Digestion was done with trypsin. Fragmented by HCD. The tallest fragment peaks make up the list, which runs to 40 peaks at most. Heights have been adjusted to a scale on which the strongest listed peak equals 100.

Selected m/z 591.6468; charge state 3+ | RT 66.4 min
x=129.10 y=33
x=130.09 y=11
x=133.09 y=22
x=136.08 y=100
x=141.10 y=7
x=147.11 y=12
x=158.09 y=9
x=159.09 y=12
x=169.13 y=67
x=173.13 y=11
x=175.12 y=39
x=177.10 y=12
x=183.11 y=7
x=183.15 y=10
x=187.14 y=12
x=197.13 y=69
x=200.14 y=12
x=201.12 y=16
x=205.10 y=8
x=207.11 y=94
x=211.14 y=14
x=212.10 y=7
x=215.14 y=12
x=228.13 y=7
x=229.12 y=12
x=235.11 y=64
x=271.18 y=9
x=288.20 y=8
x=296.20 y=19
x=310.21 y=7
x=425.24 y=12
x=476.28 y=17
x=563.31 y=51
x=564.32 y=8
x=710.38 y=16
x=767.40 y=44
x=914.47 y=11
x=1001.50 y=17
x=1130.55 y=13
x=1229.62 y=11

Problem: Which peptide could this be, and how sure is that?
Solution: {"AYLPVVESFGFSSTLR": "near certain, 99%"}

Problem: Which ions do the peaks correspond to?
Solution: 136.08 is Y immonium, 158.09 is y1-NH3, 169.13 is int PV-CO, 175.12 is y1, 177.10 is int FG-CO, 183.15 is int LP-CO, 187.14 is int TL-CO, 197.13 is int PV, 201.12 is int VE-CO, 205.10 is int FG, 207.11 is a2, 211.14 is int LP, 215.14 is int TL, 229.12 is int VE, 235.11 is b2, 271.18 is y2-NH3, 288.20 is y2, 296.20 is int PVV, 310.21 is int LPV, 425.24 is int PVVE, 476.28 is y4, 563.31 is y5, 710.38 is y6, 767.40 is y7, 914.47 is y8, 1001.50 is y9, 1130.55 is y10, 1229.62 is y11

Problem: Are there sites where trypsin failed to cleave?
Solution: Missed cleavages: none.